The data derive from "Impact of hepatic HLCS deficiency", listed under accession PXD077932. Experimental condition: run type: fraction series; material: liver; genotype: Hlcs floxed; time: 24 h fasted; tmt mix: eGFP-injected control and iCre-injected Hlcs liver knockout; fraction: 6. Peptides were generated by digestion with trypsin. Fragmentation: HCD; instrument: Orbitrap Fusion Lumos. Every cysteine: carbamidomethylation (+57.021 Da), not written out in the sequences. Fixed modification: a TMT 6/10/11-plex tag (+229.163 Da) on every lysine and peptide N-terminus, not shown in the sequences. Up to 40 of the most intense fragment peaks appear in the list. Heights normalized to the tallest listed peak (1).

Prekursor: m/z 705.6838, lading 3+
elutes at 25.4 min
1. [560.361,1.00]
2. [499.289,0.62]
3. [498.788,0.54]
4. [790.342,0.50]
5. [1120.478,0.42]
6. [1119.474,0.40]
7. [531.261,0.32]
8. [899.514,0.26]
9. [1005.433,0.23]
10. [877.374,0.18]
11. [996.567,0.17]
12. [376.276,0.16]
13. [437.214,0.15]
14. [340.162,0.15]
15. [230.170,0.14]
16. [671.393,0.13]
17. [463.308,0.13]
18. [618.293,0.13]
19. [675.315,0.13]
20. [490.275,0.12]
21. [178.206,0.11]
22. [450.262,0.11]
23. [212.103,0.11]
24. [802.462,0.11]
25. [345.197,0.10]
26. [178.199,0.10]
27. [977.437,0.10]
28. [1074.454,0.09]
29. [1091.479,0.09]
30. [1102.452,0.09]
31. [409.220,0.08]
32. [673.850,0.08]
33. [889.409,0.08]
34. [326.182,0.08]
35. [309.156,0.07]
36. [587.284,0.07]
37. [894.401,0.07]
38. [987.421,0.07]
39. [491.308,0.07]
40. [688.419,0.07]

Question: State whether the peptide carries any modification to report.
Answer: No modification to report.

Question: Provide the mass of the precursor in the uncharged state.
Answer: The value is 2114.030 Da, the product of (m/z − 1.00728) and 3.

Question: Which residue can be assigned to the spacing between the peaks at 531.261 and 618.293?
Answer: With a residue mass of 87.032, serine (S) matches the gap of 87.032.

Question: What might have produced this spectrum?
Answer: DADSGDSQNPPNQPSK
Probability: 0.99

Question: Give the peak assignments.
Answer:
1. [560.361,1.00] y3
2. [499.289,0.62] y7^2 M+1
3. [498.788,0.54] y7^2
4. [790.342,0.50] b6
5. [1120.478,0.42] b9 M+1
6. [1119.474,0.40] b9
7. [531.261,0.32] b3
8. [899.514,0.26] y6
9. [1005.433,0.23] b8
10. [877.374,0.18] b7
11. [996.567,0.17] y7
12. [376.276,0.16] y1
13. [437.214,0.15] QNPP internal
14. [340.162,0.15] QNP internal
15. [230.170,0.14] whole tag
16. [671.393,0.13] y4-NH3
17. [463.308,0.13] y2
18. [618.293,0.13] b4
19. [675.315,0.13] b5
20. [490.275,0.12] y7-NH3^2
21. [178.206,0.11] ?
22. [450.262,0.11] y6^2
23. [212.103,0.11] NP internal
24. [802.462,0.11] y5
25. [345.197,0.10] b1
26. [178.199,0.10] ?
27. [977.437,0.10] a8
28. [1074.454,0.09] ?
29. [1091.479,0.09] a9
30. [1102.452,0.09] b9-NH3
31. [409.220,0.08] ?
32. [673.850,0.08] ?
33. [889.409,0.08] ?
34. [326.182,0.08] ?
35. [309.156,0.07] NPP internal
36. [587.284,0.07] ?
37. [894.401,0.07] ?
38. [987.421,0.07] b8-H2O
39. [491.308,0.07] ?
40. [688.419,0.07] y4

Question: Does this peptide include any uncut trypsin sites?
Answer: None present.

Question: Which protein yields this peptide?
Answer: Trans-Golgi network integral membrane protein 1 (Tgoln1, Q62313), residues 25 to 40 (shared; other genes: 1).

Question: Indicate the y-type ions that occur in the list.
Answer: y1, y2, y3, y4, y5, y6 and y7.